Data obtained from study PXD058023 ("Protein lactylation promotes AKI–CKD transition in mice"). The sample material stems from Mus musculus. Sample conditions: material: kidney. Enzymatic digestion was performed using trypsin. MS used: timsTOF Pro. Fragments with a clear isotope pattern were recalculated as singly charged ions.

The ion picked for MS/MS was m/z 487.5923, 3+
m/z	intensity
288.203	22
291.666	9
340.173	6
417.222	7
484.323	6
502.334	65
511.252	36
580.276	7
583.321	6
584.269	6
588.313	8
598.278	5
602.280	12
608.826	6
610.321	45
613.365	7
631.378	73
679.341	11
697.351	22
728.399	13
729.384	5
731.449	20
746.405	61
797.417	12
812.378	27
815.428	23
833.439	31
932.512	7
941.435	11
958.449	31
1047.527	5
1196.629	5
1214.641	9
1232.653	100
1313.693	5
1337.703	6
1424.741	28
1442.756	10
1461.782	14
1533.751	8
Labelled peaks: 288.203 y2, 417.222 y6++, 484.323 y3-H2O, 502.334 y3, 511.252 b5-H2O, 588.313 y9++, 610.321 b6-H2O, 613.365 y4-H2O, 631.378 y4, 697.351 b7-H2O, 728.399 y5-H2O, 729.384 y5-NH3, 746.405 y5, 812.378 b8-H2O, 815.428 y6-H2O, 833.439 y6, 932.512 y7, 941.435 b9-H2O, 1047.527 y8, 1214.641 y10-H2O, 1232.653 y10, 1313.693 y11-H2O
Ranked matches: {"EVGKDVSDEK(hib)LR": "fairly confident"}
Modifications: hydroxyisobutyrylation on K10; Molecular formula: C61H105N17O24; Explained intensity: 74%; Cleavages seen: 9 of 11; Organism: Mus musculus; Order taken from the database: E1-V2, L11-R12